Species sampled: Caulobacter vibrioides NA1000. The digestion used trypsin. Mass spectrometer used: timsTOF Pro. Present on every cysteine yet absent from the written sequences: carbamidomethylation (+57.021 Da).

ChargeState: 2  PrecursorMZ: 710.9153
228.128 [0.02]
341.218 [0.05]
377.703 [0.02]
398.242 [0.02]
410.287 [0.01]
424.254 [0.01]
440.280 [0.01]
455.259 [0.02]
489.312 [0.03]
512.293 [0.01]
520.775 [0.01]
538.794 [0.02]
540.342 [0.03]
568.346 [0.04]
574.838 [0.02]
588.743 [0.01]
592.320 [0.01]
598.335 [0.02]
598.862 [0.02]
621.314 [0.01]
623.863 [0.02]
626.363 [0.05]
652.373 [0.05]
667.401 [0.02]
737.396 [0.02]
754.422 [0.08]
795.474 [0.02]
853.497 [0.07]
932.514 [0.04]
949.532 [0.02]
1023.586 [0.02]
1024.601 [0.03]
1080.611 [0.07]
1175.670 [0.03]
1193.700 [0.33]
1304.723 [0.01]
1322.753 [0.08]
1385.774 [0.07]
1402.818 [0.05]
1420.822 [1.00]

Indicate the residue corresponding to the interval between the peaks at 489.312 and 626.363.
Observed 137.051, residue mass 137.059, matched to histidine (H).

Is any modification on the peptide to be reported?
No modification to report.

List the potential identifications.
VQLGGLVQHGSVVK
Conf.: confident, 99%

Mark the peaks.
341.218 [b3], 398.242 [b4], 455.259 [b5], 489.312 [y5], 512.293 [y10^2+], 538.794 [b11^2+], 568.346 [b6], 626.363 [y6], 652.373 [y13-18^2+], 667.401 [b7], 737.396 [y7-17], 754.422 [y7], 795.474 [b8], 853.497 [y8], 932.514 [b9], 949.532 [y9-17], 1023.586 [y10], 1080.611 [y11], 1175.670 [b12], 1193.700 [y12], 1304.723 [y13-17], 1420.822 [parent]

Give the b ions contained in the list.
b3, b4, b5, b6, b7, b8, b9, b11 and b12.

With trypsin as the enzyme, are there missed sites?
No.

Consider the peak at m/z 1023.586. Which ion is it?
The peak at m/z 1023.586 is assigned to y10, which represents the last 10 residues (GLVQHGSVVK), charge 1+.

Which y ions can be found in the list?
y5, y6, y7, y8, y10, y11 and y12.